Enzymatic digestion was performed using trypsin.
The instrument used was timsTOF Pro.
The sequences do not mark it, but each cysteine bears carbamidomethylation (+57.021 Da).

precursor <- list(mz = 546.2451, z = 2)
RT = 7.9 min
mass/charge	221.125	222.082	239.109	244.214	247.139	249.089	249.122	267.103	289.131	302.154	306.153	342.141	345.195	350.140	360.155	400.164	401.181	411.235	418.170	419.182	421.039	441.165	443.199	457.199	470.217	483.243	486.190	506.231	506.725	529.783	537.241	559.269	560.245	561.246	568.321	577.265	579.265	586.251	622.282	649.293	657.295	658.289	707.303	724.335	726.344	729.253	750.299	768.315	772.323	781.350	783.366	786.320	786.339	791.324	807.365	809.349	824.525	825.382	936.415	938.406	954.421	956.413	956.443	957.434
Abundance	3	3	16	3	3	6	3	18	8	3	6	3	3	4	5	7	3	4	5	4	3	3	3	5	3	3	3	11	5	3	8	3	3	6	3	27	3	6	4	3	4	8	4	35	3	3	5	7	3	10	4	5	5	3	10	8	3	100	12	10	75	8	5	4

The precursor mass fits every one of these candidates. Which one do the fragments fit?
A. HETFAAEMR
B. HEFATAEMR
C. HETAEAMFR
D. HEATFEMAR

The answer is A, HETFAAEMR. b and y ions with a match: 9 for A, 7 for B, 3 for C and 4 for D.

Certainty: near certain, 99%
Marked peaks:
ion	m/z
internal TF-CO	221.13
a2	239.11
internal TF	249.12
b2	267.10
y2-NH3	289.13
y2	306.15
b3-H2O	350.14
y3-NH3	418.17
y4	506.23
precursor-H2O^2	537.24
y5-H2O	559.27
y5-NH3	560.25
y5	577.27
b5	586.25
b6	657.30
y6-NH3	707.30
y6	724.34
b7-H2O	768.32
b7	786.34
y7-H2O	807.37
y7	825.38
y8-H2O	936.42
y8	954.42